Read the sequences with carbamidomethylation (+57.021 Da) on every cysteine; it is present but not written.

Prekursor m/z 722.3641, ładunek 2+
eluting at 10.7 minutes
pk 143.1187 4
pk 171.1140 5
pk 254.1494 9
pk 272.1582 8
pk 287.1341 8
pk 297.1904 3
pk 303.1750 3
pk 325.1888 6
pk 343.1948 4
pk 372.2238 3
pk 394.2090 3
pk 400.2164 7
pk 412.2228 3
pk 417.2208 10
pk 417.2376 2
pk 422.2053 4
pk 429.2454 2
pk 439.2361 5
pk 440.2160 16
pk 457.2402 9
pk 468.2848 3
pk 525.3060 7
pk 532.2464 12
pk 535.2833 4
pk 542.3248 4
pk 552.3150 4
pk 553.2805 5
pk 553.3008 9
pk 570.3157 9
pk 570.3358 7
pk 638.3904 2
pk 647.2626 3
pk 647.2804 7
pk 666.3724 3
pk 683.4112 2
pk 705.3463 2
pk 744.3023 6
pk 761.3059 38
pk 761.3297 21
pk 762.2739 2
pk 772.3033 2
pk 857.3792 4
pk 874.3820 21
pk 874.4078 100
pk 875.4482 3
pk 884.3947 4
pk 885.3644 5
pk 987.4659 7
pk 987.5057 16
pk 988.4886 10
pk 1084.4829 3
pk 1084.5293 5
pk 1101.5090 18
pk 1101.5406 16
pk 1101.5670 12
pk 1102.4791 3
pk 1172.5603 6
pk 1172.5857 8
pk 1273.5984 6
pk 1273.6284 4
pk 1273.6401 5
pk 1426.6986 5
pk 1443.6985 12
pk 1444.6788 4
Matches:
#1 GITANIINDDNGAR (confidence 0.99)
PTMs: none
Calculated monoisotopic mass: 1442.7114 Da
Matched intensity: 61%
Taxon: Pseudomonas syringae
Residues whose order the peaks leave open: G1-I2, G12-R14
Fragment assignments: a2 = 143.1187, b2 = 171.1140, b3-H2O = 254.1494, b3 = 272.1582, internal TAN = 287.1341, y3 = 303.1750, b4-H2O = 325.1888, b4 = 343.1948, internal ITAN = 400.2164, y4 = 417.2208, a5 = 429.2454, b5-H2O = 439.2361, b5-NH3 = 440.2160, b5 = 457.2402, y5 = 532.2464, a6 = 542.3248, b6-H2O = 552.3150, b6-NH3 = 553.3008, b6 = 570.3157, y6 = 647.2804, b7-NH3 = 666.3724, b7 = 683.4112, y7-NH3 = 744.3023, y7 = 761.3059, y8-NH3 = 857.3792, y8 = 874.4078, y9 = 987.4659, y10-NH3 = 1084.4829, y10 = 1101.5406, y11 = 1172.5603, y12 = 1273.5984

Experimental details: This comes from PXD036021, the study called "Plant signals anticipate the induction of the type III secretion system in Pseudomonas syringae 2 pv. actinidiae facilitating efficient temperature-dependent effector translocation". The sample analysed here came from Pseudomonas syringae. Recorded for this sample: material: culture supernatant (secretome); medium: hrp-inducing minimal medium (HIM). The protease used was trypsin. Instrument of acquisition: TripleTOF 5600.